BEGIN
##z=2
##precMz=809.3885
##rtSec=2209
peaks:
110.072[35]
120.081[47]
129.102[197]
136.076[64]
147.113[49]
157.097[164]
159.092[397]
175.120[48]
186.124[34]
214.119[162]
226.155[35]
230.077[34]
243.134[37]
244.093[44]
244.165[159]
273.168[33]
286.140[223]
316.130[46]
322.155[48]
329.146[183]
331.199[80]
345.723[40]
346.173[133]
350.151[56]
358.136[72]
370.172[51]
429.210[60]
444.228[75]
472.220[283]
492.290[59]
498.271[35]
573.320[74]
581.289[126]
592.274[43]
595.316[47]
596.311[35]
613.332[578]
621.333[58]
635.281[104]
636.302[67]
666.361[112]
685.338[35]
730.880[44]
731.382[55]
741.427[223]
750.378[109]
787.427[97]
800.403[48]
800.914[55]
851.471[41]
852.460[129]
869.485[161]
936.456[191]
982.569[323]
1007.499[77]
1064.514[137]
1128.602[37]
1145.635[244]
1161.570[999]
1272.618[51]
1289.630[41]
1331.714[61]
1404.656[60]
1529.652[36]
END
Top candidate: VNDQPGAWEEFVAR
Confidence in the match: 99%
Alternative assignments: -
PTMs: none | Molecular formula: C72H104N20O23 | Matched intensity: 37% | Backbone bonds with an ion: 10 of 13 | Species: Saccharomyces cerevisiae | Precursor neutral mass: 1616.762 Da | Specificity: one end was not made by the enzyme | Residues whose order the peaks leave open: V1-N2, F11-A13
Interpreted peaks:
175.120	y1
492.290	y4
621.333	y5
750.378	y6
936.456	y7
1007.499	y8
1064.514	y9
1161.570	y10
581.289	y10 2+
1289.630	y11
1404.656	y12
214.119	b2
329.146	b3
186.124	a2
358.136	int(NDQ)
120.081	Imm-F
159.092	Imm-W

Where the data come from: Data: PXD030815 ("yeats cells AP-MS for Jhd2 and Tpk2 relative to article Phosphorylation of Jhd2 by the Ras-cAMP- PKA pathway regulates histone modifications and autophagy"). Organism: Saccharomyces cerevisiae. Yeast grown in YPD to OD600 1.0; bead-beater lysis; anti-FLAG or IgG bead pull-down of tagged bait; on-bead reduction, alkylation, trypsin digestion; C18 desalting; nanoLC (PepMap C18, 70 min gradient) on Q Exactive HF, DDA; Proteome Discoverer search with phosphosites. Experimental condition: material: affinity-purified protein complexes from cell lysate; medium: YPD rich medium; time: grown to OD600 1.0; extract: anti-FLAG or IgG bead affinity purification, on-bead trypsin digest. Protease used: trypsin. Run on Q Exactive HF, fragmented with HCD.